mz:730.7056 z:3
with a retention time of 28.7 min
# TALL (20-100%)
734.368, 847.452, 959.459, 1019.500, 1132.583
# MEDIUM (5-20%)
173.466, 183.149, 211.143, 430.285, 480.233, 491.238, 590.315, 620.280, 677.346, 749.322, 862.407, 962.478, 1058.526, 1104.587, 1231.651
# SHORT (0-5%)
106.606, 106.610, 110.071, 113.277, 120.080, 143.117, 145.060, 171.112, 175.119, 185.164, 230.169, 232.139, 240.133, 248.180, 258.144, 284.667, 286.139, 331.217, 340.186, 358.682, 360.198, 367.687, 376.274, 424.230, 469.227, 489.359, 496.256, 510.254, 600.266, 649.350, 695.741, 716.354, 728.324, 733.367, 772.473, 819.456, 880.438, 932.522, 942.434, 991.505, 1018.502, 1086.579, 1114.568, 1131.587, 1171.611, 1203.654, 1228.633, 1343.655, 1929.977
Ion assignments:
y(1) 175.119
y(2) 232.139
y(3) 360.198
y(4) 491.238
y(5) 620.280
y(6) 749.322
y(7) 862.407
y(8) 959.459
y(8)(2+) 480.233
y(9) 1058.526
y(10) 1171.611
y(11) 1228.633
y(12) 1343.655
b(1) 331.217
b(2) 430.285
b(3) 590.315
b(4) 677.346
b(5) 734.368
b(6) 847.452
b(7) 962.478
b(8) 1019.500
b(9) 1132.583
b(10) 1231.651
y(8)-NH3 942.434
b(5)-H2O 716.354
b(9)-H2O 1114.568
a(4) 649.350
a(6) 819.456
a(8) 991.505
a(9) 1104.587
a(10) 1203.654
internal GL-CO 143.117
internal SG 145.060
internal GL 171.112
internal PL-CO 183.149
internal PL 211.143
internal SGL-H2O 240.133
internal SGL 258.144
internal GLN[Deamidated] 286.139
internal PLE 340.186
internal PLEE 469.227
internal PLEEM 600.266
internal PLEEMQ 728.324
whole tag 230.169
ID: [TMT6plex]-TVC[Carbamidomethyl]SGLN[Deamidated]GLVPLEEMQGR (99%)
Mods: a TMT 6/10/11-plex tag on the N-terminus, carbamidomethylation on C3 and deamidation on N7
Mass error: -3.4 ppm
Matched intensity: 89%
Organism: Chaetomium thermophilum
Neutral mass: 2189.095 Da
Order not shown by the fragments: none

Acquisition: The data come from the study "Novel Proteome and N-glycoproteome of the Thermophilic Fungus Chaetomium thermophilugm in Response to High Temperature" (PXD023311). This one is from Thermochaetoides thermophila. Recorded for this sample: strain: CGMCC 3.17990; material: mycelium; medium: CCM medium; time: 3 days growth; temperature: 30, 50 and 55 °C mixed in one TMT set; fraction: 14. Digest: trypsin. Recorded with HCD fragmentation (instrument: Q Exactive Plus).